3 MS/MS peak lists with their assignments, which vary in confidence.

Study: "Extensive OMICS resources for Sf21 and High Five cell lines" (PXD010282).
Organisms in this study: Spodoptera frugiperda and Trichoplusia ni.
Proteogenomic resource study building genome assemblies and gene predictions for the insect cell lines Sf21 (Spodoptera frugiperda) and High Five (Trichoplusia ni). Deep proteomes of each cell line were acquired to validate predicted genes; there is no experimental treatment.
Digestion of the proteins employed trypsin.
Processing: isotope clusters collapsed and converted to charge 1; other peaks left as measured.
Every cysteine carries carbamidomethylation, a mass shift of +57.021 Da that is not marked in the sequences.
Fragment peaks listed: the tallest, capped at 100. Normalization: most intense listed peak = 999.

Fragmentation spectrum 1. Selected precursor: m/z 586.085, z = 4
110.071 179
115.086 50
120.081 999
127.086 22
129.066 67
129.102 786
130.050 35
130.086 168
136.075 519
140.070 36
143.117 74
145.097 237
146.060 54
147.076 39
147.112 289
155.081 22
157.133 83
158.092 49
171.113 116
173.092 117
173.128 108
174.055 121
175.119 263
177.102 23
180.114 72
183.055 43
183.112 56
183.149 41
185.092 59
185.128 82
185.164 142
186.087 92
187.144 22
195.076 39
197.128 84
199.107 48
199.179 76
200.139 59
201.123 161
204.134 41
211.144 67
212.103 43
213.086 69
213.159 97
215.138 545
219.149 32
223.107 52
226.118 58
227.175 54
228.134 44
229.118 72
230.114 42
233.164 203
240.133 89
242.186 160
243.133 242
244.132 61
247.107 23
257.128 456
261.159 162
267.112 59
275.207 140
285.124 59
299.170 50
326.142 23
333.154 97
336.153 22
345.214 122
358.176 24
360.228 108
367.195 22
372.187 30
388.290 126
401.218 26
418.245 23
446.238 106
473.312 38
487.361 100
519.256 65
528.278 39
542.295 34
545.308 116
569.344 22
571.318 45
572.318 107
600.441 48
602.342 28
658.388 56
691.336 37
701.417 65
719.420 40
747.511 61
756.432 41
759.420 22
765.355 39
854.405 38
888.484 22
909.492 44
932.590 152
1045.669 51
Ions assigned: 147.112 (y1), 275.207 (y2), 388.290 (y3), 487.361 (y4), 600.441 (y5), 747.511 (y6), 932.590 (y8), 1045.669 (y9), 243.133 (b2), 129.102 (y1-18), 130.086 (y1-17), 215.138 (a2), 212.103 (TAG-18 internal), 230.114 (TAG internal), 299.170 (LGQ internal), 333.154 (GQF internal), 336.153 (AYT internal), 360.228 (FLV internal), 446.238 (LGQF internal), 473.312 (FLVL internal), 120.081 (imm F), 136.075 (imm Y)
Peptide candidates:
1) LETAGFDKAYTVLGQFLVLKK - 0.90
Modified residues: none

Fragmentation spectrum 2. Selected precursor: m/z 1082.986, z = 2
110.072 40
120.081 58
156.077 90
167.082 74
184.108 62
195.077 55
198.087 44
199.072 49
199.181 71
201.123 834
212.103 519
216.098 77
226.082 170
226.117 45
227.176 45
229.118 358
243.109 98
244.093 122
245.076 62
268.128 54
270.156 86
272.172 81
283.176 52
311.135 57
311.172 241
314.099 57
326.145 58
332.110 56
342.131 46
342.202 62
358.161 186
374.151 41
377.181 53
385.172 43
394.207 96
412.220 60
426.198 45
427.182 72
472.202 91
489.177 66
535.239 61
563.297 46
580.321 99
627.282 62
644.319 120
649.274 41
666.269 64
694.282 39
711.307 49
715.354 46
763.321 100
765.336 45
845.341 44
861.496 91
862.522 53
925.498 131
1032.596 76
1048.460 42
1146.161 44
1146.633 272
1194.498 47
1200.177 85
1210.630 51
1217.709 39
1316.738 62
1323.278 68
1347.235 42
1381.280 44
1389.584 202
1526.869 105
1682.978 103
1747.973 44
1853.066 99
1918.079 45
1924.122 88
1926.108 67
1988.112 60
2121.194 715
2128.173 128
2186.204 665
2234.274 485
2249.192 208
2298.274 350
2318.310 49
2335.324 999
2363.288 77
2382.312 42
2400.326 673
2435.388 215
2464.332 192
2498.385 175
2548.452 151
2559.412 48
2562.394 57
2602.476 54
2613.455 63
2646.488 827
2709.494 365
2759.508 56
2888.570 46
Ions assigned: 535.239 (y5), 649.274 (y6), 763.321 (y7), 1048.460 (y9), 1389.584 (y12), 227.176 (b2), 342.202 (b3), 199.181 (a2), 120.081 (imm F)
Peptide candidates:
1) LLDESFAPEDWVNNSADDK - 0.70

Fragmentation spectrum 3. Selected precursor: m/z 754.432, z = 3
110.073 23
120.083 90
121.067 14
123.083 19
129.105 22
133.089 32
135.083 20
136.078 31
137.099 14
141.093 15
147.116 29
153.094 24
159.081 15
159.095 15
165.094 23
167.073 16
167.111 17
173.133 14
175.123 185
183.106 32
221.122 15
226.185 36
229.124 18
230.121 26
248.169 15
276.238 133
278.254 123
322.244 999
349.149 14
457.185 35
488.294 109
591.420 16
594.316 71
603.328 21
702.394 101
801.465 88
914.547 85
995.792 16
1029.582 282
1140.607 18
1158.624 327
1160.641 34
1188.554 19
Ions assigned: nothing assigned
Peptide candidates: unidentified